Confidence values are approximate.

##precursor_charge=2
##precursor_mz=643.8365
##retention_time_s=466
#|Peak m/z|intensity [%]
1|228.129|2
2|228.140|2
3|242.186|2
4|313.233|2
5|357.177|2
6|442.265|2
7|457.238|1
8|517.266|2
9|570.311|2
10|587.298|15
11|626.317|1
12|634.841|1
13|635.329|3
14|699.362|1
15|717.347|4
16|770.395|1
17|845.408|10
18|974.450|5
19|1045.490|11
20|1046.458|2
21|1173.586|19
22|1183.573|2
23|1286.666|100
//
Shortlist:
1) IKAEQEAAEAAR (confidence 99%)
Calculated monoisotopic mass: 1285.6626 Da | Precursor mass error: -3.2 ppm | Backbone bonds with an ion: 7 of 11 | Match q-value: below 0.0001 | Source protein: Uncharacterized protein (Amuc_0126, B2ULS6) | Residues: 109-120 | Neutral mass: 1285.658 Da
Identified fragments:
b2+	242.186
b4+	442.265
internal KAEQ	457.238
y5+	517.266
y11++	587.298
precursor-H2O++	634.841
precursor-NH3++	635.329
b6+	699.362
y7+	717.347
b7+	770.395
y8+	845.408
y9+	974.450
y10+	1045.490
y11+	1173.586
precursor+	1286.666

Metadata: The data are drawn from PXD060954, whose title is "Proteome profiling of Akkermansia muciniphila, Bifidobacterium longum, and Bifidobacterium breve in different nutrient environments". The origin of the sample is Akkermansia muciniphila ATCC BAA-835. Peptides were generated by digestion with trypsin. Measurements were performed with timsTOF Pro as the instrument.